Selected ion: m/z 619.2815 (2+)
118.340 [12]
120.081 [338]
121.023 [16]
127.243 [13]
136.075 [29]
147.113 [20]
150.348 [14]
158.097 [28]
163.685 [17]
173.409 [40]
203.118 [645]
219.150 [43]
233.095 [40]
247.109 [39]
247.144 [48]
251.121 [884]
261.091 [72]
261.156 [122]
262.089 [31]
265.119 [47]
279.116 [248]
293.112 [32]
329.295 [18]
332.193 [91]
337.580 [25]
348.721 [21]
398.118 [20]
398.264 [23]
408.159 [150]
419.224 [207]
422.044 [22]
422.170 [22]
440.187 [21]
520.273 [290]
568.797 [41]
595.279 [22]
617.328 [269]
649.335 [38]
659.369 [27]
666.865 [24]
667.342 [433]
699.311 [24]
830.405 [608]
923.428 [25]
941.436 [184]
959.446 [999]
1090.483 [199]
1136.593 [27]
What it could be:
1. FMEYFTSAGGK, confident
Mods: none
Formula: C57H80N12O17S
Calculated monoisotopic mass: 1236.5485 Da
Precursor mass error: -0.1 ppm
Protein: Putative ABC transporter-binding protein (FEAC_27220, A0A0D8FQH5)
Location: 220-230
Organism: Ferrimicrobium acidiphilum
Neutral mass: 1236.548 Da
Termini: one end was not made by the enzyme
What each peak is: imm F = 120.081; imm Y = 136.075; y1 = 147.113; internal ME-CO = 233.095; a2 = 251.121; internal ME = 261.091; y3 = 261.156; internal EY-CO = 265.119; b2 = 279.116; internal EY = 293.112; y4 = 332.193; b3 = 408.159; y5 = 419.224; y6 = 520.273; y7-H2O = 649.335; y7 = 667.342; y8 = 830.405; y9-H2O = 941.436; y9 = 959.446; y10 = 1090.483

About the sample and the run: The sample analysed here came from Ferrimicrobium acidiphilum DSM 19497. Sample conditions: strain: DSM 19497; material: cells. The enzyme used for digestion was trypsin. Data were collected with HCD fragmentation on Orbitrap Fusion.